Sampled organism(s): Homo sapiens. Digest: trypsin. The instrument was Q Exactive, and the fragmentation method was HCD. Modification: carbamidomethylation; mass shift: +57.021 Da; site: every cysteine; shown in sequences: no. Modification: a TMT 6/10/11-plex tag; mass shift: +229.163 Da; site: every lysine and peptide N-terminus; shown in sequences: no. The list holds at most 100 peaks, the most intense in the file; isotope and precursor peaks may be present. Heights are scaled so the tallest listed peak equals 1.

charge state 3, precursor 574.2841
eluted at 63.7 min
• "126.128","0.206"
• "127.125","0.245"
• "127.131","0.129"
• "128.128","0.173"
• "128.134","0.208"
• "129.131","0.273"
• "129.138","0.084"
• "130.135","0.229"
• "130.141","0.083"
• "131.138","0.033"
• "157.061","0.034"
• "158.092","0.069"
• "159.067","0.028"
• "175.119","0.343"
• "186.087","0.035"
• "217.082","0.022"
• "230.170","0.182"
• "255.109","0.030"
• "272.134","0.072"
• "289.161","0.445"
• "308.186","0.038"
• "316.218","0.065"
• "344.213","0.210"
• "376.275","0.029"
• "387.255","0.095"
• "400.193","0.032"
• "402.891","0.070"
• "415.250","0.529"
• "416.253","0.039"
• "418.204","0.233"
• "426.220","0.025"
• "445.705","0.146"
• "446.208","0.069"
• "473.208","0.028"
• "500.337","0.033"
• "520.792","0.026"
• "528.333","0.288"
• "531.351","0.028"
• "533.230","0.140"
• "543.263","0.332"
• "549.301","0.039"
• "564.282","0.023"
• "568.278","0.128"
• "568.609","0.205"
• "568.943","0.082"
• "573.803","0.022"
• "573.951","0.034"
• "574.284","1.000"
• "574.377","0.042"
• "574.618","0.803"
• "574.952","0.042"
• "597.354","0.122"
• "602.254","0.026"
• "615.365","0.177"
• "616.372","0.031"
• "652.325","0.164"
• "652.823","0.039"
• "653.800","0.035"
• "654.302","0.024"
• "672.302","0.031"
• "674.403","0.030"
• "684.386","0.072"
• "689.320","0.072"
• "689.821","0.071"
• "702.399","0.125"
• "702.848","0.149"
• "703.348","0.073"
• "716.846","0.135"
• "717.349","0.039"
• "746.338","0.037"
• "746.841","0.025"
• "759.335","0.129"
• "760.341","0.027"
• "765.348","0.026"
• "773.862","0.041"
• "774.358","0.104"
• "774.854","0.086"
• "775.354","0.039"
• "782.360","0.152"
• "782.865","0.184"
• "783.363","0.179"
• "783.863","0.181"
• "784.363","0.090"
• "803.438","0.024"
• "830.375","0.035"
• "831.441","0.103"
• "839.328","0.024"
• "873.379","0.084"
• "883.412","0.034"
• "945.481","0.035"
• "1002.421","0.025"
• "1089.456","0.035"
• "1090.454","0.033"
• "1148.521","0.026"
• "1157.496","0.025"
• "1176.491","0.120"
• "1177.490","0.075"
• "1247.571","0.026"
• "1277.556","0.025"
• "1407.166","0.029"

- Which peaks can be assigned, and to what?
  175.119 (y1), 289.161 (y2), 418.204 (y3), 533.230 (y4), 445.705 (y7 2+), 653.800 (y11 2+), 344.213 (b1), 415.250 (b2), 528.333 (b3), 615.365 (b4), 702.399 (b5), 831.441 (b6), 945.481 (b7), 652.325 (b10 2+), 716.846 (b11 2+), 773.862 (b12 2+), 158.092 (y1-NH3), 272.134 (y2-NH3), 400.193 (y3-H2O), 672.302 (y5-NH3), 759.335 (y6-NH3), 873.379 (y7-NH3), 1002.421 (y8-NH3), 1089.456 (y9-NH3), 1176.491 (y10-NH3), 597.354 (b4-H2O), 684.386 (b5-H2O), 765.348 (b12-NH3 2+), 316.218 (a1), 387.255 (a2), 500.337 (a3), 674.403 (a5), 568.278 (p-H2O 3+), 568.609 (p-NH3 3+), 574.284 (p 3+), 217.082 (internal-SE), 473.208 (internal-NSRD), 230.170 (whole tag), 126.128 (reporter ion), 127.125 (reporter ion), 127.131 (reporter ion), 128.128 (reporter ion), 128.134 (reporter ion), 129.131 (reporter ion), 129.138 (reporter ion), 130.135 (reporter ion), 130.141 (reporter ion), 131.138 (reporter ion), 416.253 (b2 iso1), 446.208 (y7 2+ iso1), 568.943 (p-NH3 3+ iso1), 574.618 (p 3+ iso1), 574.952 (p 3+ iso2), 616.372 (b4 iso1), 652.823 (b10 2+ iso1), 654.302 (y11 2+ iso1), 717.349 (b11 2+ iso1), 760.341 (y6-NH3 iso1), 1090.454 (y9-NH3 iso1), 1177.490 (y10-NH3 iso1)

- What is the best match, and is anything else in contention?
  NALSSENSRDENR
Conf.: 99%

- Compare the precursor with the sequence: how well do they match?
  Calculated m/z 574.2852 implies an error of -2.0 ppm.

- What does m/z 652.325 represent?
  The signal at m/z 652.325 is annotated b10 2+: the first 10 residues (NALSSENSRD), charge 2+.